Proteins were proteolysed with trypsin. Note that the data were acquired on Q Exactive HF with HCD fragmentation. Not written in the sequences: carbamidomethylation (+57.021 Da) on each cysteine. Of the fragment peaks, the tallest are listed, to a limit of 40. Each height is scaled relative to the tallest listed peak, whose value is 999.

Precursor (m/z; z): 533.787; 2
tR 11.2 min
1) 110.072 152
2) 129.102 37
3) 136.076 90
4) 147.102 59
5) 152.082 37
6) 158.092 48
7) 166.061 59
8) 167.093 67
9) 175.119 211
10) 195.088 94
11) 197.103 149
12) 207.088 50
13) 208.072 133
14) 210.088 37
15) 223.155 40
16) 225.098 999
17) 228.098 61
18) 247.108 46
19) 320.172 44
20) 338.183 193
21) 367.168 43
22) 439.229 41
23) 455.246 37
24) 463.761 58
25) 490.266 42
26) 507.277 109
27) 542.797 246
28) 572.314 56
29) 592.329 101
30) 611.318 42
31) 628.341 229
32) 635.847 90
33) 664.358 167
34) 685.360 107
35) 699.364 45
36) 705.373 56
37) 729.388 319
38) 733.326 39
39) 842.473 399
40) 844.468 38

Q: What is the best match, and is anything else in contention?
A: SHITPNLER, probability 99%

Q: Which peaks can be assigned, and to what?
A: 175.119 y1, 628.341 y5, 729.388 y6, 842.473 y7, 490.266 y8++, 225.098 b2, 338.183 b3, 439.229 b4, 158.092 y1-NH3, 611.318 y5-NH3, 207.088 b2-H2O, 320.172 b3-H2O, 197.103 a2, 110.072 immonium H

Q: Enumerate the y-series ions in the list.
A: y1, y5, y6, y7 and y8.

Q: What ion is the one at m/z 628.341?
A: The identity of the m/z 628.341 peak is y5: the last 5 residues (PNLER), charge 1+.

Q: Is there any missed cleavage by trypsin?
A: None.